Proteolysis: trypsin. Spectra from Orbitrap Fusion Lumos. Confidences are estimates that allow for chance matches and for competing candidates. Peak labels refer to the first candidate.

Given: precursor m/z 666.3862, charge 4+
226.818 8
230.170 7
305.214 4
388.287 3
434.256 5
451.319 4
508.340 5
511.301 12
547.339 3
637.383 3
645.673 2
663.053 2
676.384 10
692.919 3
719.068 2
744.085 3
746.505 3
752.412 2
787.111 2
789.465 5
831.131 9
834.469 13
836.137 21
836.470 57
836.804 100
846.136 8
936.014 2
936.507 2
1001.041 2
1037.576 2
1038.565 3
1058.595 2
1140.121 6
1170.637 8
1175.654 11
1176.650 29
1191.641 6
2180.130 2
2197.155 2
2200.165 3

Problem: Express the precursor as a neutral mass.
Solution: That works out to 2661.516 Da: (m/z − 1.00728) × 4.

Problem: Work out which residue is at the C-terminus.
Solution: That is lysine (K).

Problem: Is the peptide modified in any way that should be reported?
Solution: Yes; a TMTpro tag on the N-terminus, a TMTpro tag on K6 and a TMTpro tag on K14.

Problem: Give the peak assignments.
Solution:
- y1, 451.32
- y2, 508.34
- y3, 637.38
- y4, 752.41
- y6++, 511.30
- y11+++, 663.05
- y12++, 1058.60
- b1, 434.26
- b2, 547.34
- b3, 676.38
- b4, 789.47
- b6++, 692.92
- b12+++, 719.07
- cleaved tag, 305.21

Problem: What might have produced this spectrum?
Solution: [TMTpro]-EIEIYK[TMTpro]QELRDEGK[TMTpro] (0.99)